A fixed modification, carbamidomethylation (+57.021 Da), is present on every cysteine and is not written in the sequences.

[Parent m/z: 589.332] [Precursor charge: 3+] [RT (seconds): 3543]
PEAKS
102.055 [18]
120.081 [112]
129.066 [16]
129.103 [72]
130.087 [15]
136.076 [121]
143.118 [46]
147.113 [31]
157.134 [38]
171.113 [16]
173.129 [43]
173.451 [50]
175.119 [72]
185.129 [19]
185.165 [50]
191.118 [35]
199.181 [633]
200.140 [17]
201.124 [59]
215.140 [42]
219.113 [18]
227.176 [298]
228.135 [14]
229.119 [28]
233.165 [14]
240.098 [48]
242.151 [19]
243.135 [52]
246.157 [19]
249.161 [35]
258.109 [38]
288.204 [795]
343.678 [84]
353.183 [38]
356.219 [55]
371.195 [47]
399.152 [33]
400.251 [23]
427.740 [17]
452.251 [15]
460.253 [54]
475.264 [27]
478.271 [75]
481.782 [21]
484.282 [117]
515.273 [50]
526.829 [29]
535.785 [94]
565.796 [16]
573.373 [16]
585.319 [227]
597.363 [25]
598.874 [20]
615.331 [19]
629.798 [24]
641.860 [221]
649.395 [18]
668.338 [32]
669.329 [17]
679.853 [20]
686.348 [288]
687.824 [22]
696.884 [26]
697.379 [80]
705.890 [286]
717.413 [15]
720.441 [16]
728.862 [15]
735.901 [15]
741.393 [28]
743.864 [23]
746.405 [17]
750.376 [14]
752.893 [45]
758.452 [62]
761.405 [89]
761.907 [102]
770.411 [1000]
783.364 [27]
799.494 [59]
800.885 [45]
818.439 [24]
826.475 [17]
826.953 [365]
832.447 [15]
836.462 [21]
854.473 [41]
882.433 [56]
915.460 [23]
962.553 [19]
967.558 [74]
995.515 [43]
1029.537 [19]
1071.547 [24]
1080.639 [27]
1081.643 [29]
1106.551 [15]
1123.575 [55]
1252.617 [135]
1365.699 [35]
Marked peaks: {"y1 +R": 175.12, "y2 +I": 288.20, "y4 +GD": 460.25, "y6 +PE": 686.35, "y6(2+)": 343.68, "y8(2+) +RI": 478.27, "y9(2+) +D": 535.79, "y10(2+) +V": 585.32, "y11(2+) +L": 641.86, "y12(2+) +Q": 705.89, "y13(2+) +E": 770.41, "y14(2+) +L": 826.95, "b2 +IL": 227.18, "b3 +E": 356.22, "b4 +Q": 484.28, "b5 +L": 597.36, "b8 +VDR": 967.56, "b9 +I": 1080.64, "y6-H2O": 668.34, "y12-H2O(2+)": 696.88, "y12-NH3(2+)": 697.38, "y13-H2O(2+)": 761.41, "y14-NH3(2+)": 818.44, "a2": 199.18, "int DI-CO": 201.12, "int LE-CO": 215.14, "int DI": 229.12, "int EQ-H2O": 240.10, "int QL": 242.15, "int LE": 243.14, "int EQ": 258.11, "int LEQ-H2O": 353.18, "int LEQ": 371.20, "int PEGD": 399.15, "imm E": 102.06, "y13-H2O(2+) M+1": 761.91, "b9 M+1": 1081.64}
Candidates, best first: {"ILEQLVDRIPEGDIR": 0.99}
Formula: C77H132N22O25
Explained intensity: 73%
Cleavages seen: 12 of 14
Order not fixed by the main ion series: P10-E11, G12-D13

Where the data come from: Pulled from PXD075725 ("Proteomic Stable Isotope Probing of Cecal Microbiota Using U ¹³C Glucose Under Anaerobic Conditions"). Recorded for this sample: organism: mouse cecal microbiota; treatment: 100% U-13C glucose labelling; medium: deoxygenated M9 medium with 0.3 g/L sodium thioglycolate; setting: anaerobic incubation. Peptides were produced with trypsin as the protease. Note that the data were acquired on Orbitrap Fusion Lumos with HCD fragmentation.